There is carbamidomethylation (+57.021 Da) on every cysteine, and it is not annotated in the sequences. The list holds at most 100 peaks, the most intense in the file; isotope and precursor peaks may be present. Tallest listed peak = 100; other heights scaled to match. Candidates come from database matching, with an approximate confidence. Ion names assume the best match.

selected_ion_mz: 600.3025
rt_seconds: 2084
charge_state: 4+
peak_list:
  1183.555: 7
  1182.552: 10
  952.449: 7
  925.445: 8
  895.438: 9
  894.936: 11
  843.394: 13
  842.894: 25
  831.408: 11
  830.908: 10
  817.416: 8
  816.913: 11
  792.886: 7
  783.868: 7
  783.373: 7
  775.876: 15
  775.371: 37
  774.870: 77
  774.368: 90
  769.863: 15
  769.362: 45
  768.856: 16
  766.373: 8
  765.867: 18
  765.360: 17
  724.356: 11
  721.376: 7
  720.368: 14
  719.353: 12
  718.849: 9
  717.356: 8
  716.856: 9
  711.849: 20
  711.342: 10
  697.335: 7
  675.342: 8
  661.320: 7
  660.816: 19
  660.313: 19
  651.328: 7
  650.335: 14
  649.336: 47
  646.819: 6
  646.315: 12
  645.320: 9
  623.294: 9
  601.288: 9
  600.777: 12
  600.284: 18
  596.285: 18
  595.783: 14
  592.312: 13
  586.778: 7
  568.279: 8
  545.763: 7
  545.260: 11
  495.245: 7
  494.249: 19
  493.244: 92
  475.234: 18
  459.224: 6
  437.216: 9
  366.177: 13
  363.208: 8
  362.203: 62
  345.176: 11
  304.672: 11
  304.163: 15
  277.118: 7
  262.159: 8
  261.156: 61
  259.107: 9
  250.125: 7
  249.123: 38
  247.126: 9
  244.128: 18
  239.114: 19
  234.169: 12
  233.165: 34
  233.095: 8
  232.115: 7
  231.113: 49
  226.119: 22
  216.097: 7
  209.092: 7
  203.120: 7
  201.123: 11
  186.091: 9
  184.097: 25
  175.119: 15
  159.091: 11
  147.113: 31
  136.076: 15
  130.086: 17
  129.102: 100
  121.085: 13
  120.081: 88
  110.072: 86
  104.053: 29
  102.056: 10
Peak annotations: 102.056 (a1); 104.053 (immonium M); 110.072 (immonium H); 120.081 (immonium F); 121.085 (immonium F+i); 129.102 (y1-18); 130.086 (y1-17); 147.113 (y1); 159.091 (immonium W); 201.123 (VT internal); 216.097 (TN internal); 233.095 (MT internal); 239.114 (TH internal); 244.128 (y2-17); 247.126 (y4(2+)); 249.123 (a2); 250.125 (a2+i); 259.107 (b2-18); 261.156 (y2); 262.159 (y2+i); 277.118 (b2); 345.176 (y3-17); 362.203 (y3); 363.208 (y3+i); 366.177 (HLD internal); 437.216 (AHLD internal); 459.224 (b4-18); 475.234 (y4-18); 493.244 (y4); 494.249 (y4+i); 592.312 (y5); 596.285 (b5-18); 623.294 (K(succ)WAH internal); 649.336 (y6); 650.335 (y6+i); 660.313 (b10-18(2+)); 660.816 (b10-18(2+)+i); 661.320 (b10-18(2+)+2i); 697.335 (b6-18); 716.856 (b11-18(2+)); 717.356 (b11-18(2+)+i); 720.368 (y7); 721.376 (y7+i); 774.368 (b12-18(2+)); 774.870 (b12-18(2+)+i); 775.371 (b12-18(2+)+2i); 775.876 (b12-18(2+)+3i); 783.373 (b12(2+)); 783.868 (b12(2+)+i); 830.908 (b13-18(2+)); 831.408 (b13-18(2+)+i); 894.936 (b15-18(2+)); 895.438 (b15-18(2+)+i); 925.445 (b7-18); 1182.552 (b9-18); 1183.555 (b9-18+i)
Proposed peptide: EFVTHTK(succ)WAHLDIAGVMTNK
Match confidence: probable, 90%
Modifications: succinylation on K7; Error: +0.9 ppm; Explained intensity: 68%; Cleavages seen: 9 of 19; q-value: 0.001; Taxon: Mus musculus

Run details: Sample origin: Mus musculus. Recorded for this sample: strain: C57BL/6; material: brain tissue; treatment: sham (saline injection); time: 3 days after surgery; extract: succinyllysine-enriched peptides. Digested with trypsin. Acquisition details: instrument Q Exactive HF, fragmentation HCD.